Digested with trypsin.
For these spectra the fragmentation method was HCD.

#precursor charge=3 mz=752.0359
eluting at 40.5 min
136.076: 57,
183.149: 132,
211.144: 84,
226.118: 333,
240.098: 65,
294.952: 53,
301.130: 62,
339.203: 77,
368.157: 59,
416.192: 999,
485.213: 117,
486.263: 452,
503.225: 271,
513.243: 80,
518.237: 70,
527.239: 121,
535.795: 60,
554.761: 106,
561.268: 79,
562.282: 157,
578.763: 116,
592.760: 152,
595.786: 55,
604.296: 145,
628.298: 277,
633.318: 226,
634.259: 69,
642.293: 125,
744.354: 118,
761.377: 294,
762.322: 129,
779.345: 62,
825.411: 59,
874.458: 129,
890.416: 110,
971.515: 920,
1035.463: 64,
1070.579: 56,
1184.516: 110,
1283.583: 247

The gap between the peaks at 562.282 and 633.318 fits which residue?
Gap: 71.036 | Match: alanine (A) | Residue mass: 71.037

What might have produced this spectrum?
1. (-17.03)-QQQEHQKYMVPLQASAQEK - 0.99

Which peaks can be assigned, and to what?
136.08 -> imm. Y | 183.15 -> int PL-CO | 211.14 -> int PL | 240.10 -> b2 | 339.20 -> int PLQ | 368.16 -> b3 | 486.26 -> y9++ | 518.24 -> b8-H2O++ | 527.24 -> b8++ | 535.80 -> y10++ | 562.28 -> y5 | 592.76 -> b9++ | 633.32 -> y6 | 634.26 -> b5 | 642.29 -> b10++ | 744.35 -> y7-NH3 | 761.38 -> y7 | 762.32 -> b6 | 874.46 -> y8 | 890.42 -> b7 | 971.52 -> y9 | 1035.46 -> b8-H2O | 1070.58 -> y10 | 1184.52 -> b9 | 1283.58 -> b10